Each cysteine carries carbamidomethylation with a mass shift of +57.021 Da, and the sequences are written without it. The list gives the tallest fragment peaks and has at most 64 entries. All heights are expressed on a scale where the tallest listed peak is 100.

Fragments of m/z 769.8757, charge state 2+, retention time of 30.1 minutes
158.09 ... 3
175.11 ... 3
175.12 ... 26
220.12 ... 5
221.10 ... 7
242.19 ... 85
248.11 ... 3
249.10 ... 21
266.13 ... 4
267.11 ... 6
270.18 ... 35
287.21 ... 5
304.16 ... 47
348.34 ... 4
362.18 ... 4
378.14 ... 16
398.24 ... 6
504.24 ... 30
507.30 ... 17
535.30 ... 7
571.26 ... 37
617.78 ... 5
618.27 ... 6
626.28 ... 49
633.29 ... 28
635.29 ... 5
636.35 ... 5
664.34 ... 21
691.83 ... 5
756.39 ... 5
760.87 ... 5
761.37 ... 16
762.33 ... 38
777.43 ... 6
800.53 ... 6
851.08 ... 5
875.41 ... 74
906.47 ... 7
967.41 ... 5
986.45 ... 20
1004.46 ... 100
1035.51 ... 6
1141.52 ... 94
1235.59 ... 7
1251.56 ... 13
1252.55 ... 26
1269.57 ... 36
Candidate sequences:
1) K(+27.99)IQHELEEAEER	fairly confident
Molecular formula: C64H103N19O25
Precursor error: -0.3 ppm
Matched intensity: 92%
Backbone bonds with an ion: 10 of 11
Precursor neutral mass: 1537.737 Da
Fragment matches:
m/z 1004.46: y8
m/z 1141.52: y9
m/z 242.19: a2
m/z 875.41: y7
m/z 626.28: y10-H2O++
m/z 304.16: y2
m/z 762.33: y6
m/z 571.26: y9++
m/z 1269.57: y10
m/z 270.18: b2
m/z 504.24: y4
m/z 633.29: y5
m/z 175.12: y1
m/z 1252.55: y10-NH3
m/z 249.10: internal HE-H2O
m/z 664.34: b5
m/z 986.45: y8-H2O
m/z 507.30: a4
m/z 761.37: prec-NH3++
m/z 1251.56: y10-H2O
m/z 1235.59: b10
m/z 535.30: b4
m/z 906.47: b7
m/z 398.24: b3
m/z 1035.51: b8
m/z 267.11: internal HE
m/z 777.43: b6
m/z 636.35: a5
m/z 635.29: y10++
m/z 760.87: prec-H2O++
m/z 691.83: y11++
m/z 266.13: internal QH
m/z 158.09: y1-NH3

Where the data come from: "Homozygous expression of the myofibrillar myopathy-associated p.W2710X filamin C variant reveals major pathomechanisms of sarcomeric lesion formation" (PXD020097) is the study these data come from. Sample from Mus musculus. Experimental condition: material: soleus muscle fiber sarcoplasm, laser-microdissected; extract: tryptic digest. Proteolytic enzyme: trypsin. The instrument was Q Exactive.